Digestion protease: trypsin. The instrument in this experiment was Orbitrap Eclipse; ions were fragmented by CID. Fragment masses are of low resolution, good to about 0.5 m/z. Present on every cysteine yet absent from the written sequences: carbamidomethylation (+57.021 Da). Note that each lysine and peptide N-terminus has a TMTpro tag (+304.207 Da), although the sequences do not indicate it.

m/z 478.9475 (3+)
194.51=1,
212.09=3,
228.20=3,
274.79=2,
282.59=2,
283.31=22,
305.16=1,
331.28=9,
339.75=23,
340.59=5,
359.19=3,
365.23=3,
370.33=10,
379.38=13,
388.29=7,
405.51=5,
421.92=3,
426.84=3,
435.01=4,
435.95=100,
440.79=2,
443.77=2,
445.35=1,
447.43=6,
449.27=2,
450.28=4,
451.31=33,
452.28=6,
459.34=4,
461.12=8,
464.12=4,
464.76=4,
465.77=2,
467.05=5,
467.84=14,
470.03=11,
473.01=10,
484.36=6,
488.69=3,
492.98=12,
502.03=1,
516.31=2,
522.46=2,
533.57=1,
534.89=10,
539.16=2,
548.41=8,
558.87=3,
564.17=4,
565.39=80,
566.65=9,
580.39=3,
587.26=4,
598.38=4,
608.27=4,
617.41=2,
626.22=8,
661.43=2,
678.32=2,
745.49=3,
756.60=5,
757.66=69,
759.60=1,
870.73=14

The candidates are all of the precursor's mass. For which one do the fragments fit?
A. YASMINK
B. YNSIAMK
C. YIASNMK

A. Matches among the b and y ions: 12 for A, 4 for B and 3 for C.

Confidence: 99%
Marked peaks: y_2²⁺ 283.31, y_3²⁺ 339.75, b_4-H2O²⁺ 370.33, b_4²⁺ 379.38, b_5²⁺ 435.95, y_1 451.31, y_1 isotope 452.28, prec-H2O³⁺ 473.01, b_6²⁺ 492.98, y_2-NH3 548.41, y_2 565.39, a_3 598.38, b_3 626.22, y_3-NH3 661.43, y_3 678.32, b_4 757.66, b_5 870.73